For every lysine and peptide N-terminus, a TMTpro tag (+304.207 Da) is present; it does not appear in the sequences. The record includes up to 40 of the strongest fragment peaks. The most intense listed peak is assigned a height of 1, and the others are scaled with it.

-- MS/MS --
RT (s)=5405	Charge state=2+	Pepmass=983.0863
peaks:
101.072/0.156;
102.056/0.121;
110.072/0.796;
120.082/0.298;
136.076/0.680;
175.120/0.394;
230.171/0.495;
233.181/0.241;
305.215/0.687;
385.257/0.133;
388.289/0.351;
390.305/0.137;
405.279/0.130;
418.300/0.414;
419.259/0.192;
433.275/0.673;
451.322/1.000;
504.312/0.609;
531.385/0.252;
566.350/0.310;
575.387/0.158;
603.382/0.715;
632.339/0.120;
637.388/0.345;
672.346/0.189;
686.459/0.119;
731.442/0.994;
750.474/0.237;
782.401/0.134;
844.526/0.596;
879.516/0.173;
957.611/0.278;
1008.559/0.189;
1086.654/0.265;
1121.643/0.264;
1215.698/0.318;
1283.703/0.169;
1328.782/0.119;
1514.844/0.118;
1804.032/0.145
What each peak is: 451.32 = y1, 731.44 = b4, 603.38 = b3, 305.22 = tag ion, 433.28 = b1, 504.31 = b2, 844.53 = b5, 637.39 = y3, 1215.70 = b8, 566.35 = y2, 957.61 = b6, 1086.65 = b7, 1121.64 = y7, 750.47 = y4, 1008.56 = y6, 879.52 = y5, 575.39 = a3, 101.07 = immonium Q, 405.28 = a1, 102.06 = immonium E, 1328.78 = b9, 1514.84 = b11
Peptide call: QAVQILEELADK
Confidence: 99%
Mods: only the fixed ones | Chemical formula: C75[13C]14H151N17[15N]4O27 | Calculated monoisotopic mass: 1964.1439 Da | Precursor error: +7.2 ppm | Share of listed intensity explained: 62% | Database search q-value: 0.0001 | Protein match: Endophilin-A2 (Sh3gl1, Q62419) | Location: 228-239 | Organism: Mus musculus | Measured neutral mass: 1964.158 Da | Order not shown by the fragments: none

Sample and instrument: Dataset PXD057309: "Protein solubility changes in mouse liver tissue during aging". Organism(s): Mus musculus. The study examines how protein solubility changes in mouse liver with age, profiling soluble and insoluble (insolubilome) protein fractions. Liver tissue fractions from mice of different ages were TMT 18-plex labelled, pooled and fractionated, so each run holds all conditions. Sample conditions: run type: fraction series; material: liver; fraction: 48. Enzymatic digestion was performed using trypsin. Recorded with HCD fragmentation (instrument: Orbitrap Exploris 480).